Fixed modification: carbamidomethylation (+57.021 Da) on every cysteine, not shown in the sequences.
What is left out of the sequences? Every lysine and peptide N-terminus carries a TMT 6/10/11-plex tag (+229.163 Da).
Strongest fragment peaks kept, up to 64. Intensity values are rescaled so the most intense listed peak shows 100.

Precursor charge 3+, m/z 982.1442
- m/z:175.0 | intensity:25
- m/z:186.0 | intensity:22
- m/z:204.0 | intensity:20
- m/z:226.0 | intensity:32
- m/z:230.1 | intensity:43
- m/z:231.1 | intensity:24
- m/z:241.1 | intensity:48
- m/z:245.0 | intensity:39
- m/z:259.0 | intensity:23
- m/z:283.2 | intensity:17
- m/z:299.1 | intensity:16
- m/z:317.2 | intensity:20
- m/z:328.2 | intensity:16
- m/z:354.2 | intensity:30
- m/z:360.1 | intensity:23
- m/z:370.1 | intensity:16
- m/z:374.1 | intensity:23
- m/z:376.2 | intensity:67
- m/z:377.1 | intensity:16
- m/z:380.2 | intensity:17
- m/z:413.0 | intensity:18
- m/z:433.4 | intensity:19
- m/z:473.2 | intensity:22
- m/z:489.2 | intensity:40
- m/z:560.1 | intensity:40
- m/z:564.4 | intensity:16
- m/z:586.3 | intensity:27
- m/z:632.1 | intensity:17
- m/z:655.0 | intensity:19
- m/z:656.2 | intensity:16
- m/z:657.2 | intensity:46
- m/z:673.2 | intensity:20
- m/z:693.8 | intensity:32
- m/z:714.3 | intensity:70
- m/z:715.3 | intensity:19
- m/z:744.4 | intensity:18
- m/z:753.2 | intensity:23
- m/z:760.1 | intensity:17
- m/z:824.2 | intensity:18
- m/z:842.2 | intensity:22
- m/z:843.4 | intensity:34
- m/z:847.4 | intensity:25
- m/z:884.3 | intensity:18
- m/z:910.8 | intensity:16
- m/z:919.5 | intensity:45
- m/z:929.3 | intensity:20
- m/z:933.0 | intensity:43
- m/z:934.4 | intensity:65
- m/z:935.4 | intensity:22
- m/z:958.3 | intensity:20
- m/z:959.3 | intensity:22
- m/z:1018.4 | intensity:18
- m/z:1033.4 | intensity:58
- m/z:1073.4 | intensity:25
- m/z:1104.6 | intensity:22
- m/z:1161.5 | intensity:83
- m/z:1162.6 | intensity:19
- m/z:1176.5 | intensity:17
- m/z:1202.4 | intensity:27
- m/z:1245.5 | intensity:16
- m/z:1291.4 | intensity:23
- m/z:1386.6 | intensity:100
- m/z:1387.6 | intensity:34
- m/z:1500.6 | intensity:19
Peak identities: y1 = 175.0; b1 = 317.2; a2 = 376.2; y4 = 473.2; y5 = 560.1; b4-H3PO4 = 586.3; b5-H3PO4 = 673.2; y14++ = 693.8; b6-H3PO4 = 744.4; b5-H2O = 753.2; b6-H2O = 824.2; b6 = 842.2; b15-H3PO4++ = 843.4; y8 = 847.4; b8-H3PO4 = 929.3; y9 = 934.4; y9 isotope = 935.4; y19++ = 959.3; y10 = 1033.4; y11 = 1104.6; y12 = 1161.5; y12 isotope = 1162.6; b11-H3PO4 = 1245.5; y14 = 1386.6; y14 isotope = 1387.6; y15 = 1500.6
Shortlist:
1. SSS(+79.97)LSAANTSQTNPQGAVSSTVSGLQR (prob. 60%)
2. SS(+79.97)SLSAANTSQTNPQGAVSSTVSGLQR (prob. 15%)
3. S(+79.97)SSLSAANTSQTNPQGAVSSTVSGLQR (prob. 10%)
4. SSSLS(+79.97)AANTSQTNPQGAVSSTVSGLQR (prob. 5%)
Source protein: Rho guanine nucleotide exchange factor 6 (ARHGEF6, Q15052); Residues: 122-148; Protein's organism: Homo sapiens; Measured neutral mass: 2943.411 Da

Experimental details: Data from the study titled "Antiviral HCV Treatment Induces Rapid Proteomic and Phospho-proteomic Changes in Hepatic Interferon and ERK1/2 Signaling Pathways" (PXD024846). Species sampled: Homo sapiens. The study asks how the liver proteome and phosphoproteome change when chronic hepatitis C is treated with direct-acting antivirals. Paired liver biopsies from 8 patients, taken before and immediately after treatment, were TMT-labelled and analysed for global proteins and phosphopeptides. Sample details: material: liver biopsy; clinical group: chronic hepatitis C virus infection; treatment: before and after direct-acting antiviral therapy mixed in TMT plex. For these measurements the instrument was Orbitrap Fusion. The fragment scans are low resolution (about ±0.5 m/z).